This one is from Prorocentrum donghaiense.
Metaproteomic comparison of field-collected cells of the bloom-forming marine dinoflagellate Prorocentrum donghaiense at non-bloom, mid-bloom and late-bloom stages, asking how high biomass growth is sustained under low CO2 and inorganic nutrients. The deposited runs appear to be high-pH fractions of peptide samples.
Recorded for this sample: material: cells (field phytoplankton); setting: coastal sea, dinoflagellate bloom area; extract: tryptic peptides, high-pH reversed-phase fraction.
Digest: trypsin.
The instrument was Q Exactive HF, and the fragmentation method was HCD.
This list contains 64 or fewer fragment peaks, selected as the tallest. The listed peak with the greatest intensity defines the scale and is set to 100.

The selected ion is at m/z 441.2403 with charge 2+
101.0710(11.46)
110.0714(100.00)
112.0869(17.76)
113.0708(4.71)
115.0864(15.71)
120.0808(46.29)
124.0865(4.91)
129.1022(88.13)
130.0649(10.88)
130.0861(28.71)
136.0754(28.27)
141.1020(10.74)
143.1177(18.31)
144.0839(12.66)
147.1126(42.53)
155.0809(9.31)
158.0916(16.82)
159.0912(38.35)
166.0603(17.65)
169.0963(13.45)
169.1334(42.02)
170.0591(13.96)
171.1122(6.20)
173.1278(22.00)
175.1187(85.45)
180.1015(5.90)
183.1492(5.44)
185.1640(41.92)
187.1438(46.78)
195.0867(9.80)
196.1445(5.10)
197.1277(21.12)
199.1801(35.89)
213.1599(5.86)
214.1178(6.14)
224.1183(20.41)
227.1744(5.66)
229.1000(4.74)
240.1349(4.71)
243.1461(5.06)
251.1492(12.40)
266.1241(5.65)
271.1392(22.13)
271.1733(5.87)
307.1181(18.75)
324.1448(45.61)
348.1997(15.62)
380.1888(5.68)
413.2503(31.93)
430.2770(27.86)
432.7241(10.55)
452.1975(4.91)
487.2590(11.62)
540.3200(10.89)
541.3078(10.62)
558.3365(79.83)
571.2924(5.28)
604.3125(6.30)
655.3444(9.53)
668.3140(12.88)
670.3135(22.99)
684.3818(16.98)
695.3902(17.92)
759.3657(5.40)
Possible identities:
#1 WHQAALR (0.90)
Calculated mass: 880.4668 Da
Error: -0.8 ppm
Cleavages seen: 4 of 6
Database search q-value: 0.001
From protein: Prolyl endopeptidase (PCOR1329_LOCUS47731, A0ABN9UFM9)
Protein positions: 209-215
Order not fixed by the main ion series: A4-L6
Fragment matches:
- imm H, 110.0714
- y1, 175.1187
- y5, 558.3365
- b2, 324.1448
- imm W, 159.0912
- y4-17, 413.2503
- y4, 430.2770
- int QAA, 271.1392
- y6, 695.3902
- imm R-17, 112.0869
- y1-17, 158.0916
- y6^2, 348.1997
- imm Q, 101.0710
- y5-17, 541.3078
- parent-17^2, 432.7241
- y2-17, 271.1733
- b3, 452.1975